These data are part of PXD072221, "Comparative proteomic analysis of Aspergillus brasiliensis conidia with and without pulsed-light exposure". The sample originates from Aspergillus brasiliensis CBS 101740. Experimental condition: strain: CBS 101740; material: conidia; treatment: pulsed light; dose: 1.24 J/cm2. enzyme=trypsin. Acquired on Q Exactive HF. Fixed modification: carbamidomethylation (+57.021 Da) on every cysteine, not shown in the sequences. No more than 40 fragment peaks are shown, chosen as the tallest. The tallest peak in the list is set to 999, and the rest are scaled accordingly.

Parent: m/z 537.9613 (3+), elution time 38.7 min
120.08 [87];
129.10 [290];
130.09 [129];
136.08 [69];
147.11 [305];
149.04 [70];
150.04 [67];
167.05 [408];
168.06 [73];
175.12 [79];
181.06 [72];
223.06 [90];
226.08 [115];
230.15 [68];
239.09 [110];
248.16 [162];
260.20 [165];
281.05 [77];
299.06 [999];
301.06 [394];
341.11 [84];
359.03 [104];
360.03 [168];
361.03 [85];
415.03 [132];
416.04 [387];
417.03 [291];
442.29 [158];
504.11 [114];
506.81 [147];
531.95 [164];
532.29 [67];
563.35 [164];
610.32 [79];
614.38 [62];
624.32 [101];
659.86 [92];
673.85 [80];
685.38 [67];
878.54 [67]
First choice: QNDEIEIRPGLVTK (99%)
Mods: none
Explained intensity: 33%
Protein match: Eukaryotic translation initiation factor 2 subunit gamma (ASPBRDRAFT_66284, A0A1L9UHY7)
Protein's organism: Aspergillus brasiliensis
Neutral mass: 1610.862 Da
Fragment matches: 147.11 (y1), 248.16 (y2), 614.38 (y6), 442.29 (y8++), 506.81 (y9++), 563.35 (y10++), 685.38 (y12++), 129.10 (y1-H2O), 130.09 (y1-NH3), 230.15 (y2-H2O), 226.08 (b2-NH3), 341.11 (b3-NH3), 624.32 (b11-H2O++), 673.85 (b12-H2O++), 531.95 (prec-H2O+++)